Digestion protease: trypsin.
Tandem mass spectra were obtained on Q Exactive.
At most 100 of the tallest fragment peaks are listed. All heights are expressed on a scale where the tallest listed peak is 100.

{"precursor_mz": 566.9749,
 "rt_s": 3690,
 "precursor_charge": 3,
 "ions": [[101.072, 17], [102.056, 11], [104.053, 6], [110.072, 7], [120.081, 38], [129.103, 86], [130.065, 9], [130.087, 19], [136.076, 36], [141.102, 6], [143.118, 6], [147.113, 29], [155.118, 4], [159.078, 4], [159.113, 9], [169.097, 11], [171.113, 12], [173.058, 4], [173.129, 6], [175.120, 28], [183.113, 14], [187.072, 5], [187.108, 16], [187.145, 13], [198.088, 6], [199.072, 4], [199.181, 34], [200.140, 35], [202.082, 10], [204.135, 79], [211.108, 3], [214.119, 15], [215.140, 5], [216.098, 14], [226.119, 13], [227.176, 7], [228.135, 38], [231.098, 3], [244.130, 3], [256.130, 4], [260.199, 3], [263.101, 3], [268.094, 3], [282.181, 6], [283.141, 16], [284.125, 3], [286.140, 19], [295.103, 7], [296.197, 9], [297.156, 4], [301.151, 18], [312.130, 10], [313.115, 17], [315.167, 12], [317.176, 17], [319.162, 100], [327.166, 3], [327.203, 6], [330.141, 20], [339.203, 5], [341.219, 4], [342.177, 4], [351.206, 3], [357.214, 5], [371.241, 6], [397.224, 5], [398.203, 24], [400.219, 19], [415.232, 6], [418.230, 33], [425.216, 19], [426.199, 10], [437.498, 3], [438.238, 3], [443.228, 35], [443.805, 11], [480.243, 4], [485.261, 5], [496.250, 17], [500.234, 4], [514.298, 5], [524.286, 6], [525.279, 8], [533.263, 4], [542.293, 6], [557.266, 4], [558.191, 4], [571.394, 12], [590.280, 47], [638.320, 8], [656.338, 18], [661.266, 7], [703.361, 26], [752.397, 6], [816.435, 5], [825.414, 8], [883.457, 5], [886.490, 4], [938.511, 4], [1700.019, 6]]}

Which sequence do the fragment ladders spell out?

Taking the precursor at m/z 566.9749 with its charge of 3+, we get a neutral mass of 1697.903 Da.

From a start of water plus a proton (19.018), the y ions read from the C-terminal end:
y1 147.113: +128.095 = K
y2 204.135: +57.022 = G
y3 319.162: +115.027 = possibly D
y4 418.230: +99.068 = V
y5 533.263: +115.033 = D
y6 590.280: +57.017 = G
y7 703.361: +113.081 = L/I
y8 816.435: +113.074 = L/I
Spacing between the final y ion and MH+: 882.48 = a gap (residues unknown)

The b ions, taken from the N-terminus, build up from a proton (1.007):
b2 216.098: +215.091 = a gap consistent with N + T, or Q + S
b3 330.141: +114.043 = N
b4 443.228: +113.087 = L/I
b5 542.293: +99.065 = V
b6 656.338: +114.045 = N
b8 883.457: +227.119 = a gap consistent with A + R, or L/I + N, or Q + V

These steps get as far as <gap 215.091>NLVN<gap 227.119>LLGDV<gap 115.027>GK, leaving the gaps open. L is written for L/I.

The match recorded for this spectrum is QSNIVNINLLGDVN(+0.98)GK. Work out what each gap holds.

The gap of 215.091 is QS, calculated 215.091.
The gap of 227.119 is IN, calculated 227.127.
The gap of 115.027 is N(+0.98), calculated 115.027.
The peptide's calculated mass is 1697.895 Da.

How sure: 99%
Fragment matches:
| m/z | ion |
|---|---|
| 101.07 | a1 |
| 129.10 | y1-H2O |
| 130.09 | y1-NH3 |
| 143.12 | int LG-CO |
| 147.11 | y1 |
| 171.11 | int LG |
| 173.06 | int GD |
| 187.11 | y2-NH3 |
| 198.09 | b2-H2O |
| 199.07 | b2-NH3 |
| 199.18 | int LL-CO |
| 200.14 | int NI-CO |
| 202.08 | int SN |
| 204.14 | y2 |
| 214.12 | int VN |
| 216.10 | b2 |
| 227.18 | int LL |
| 228.14 | int NI |
| 286.14 | int LGD |
| 297.16 | int SNI-H2O |
| 301.15 | y3-H2O |
| 312.13 | b3-H2O |
| 313.12 | b3-NH3 |
| 315.17 | int SNI |
| 319.16 | y3 |
| 327.20 | int NIV |
| 330.14 | b3 |
| 341.22 | int INL |
| 342.18 | int NIN |
| 400.22 | y8-NH3 2+ |
| 415.23 | a4 |
| 418.23 | y4 |
| 425.22 | b4-H2O |
| 426.20 | b4-NH3 |
| 443.23 | b4 |
| 514.30 | a5 |
| 524.29 | b5-H2O |
| 533.26 | y5 |
| 542.29 | b5 |
| 590.28 | y6 |
| 638.32 | b6-H2O |
| 656.34 | b6 |
| 703.36 | y7 |
| 752.40 | b7-NH3 |
| 816.44 | y8 |
| 883.46 | b8 |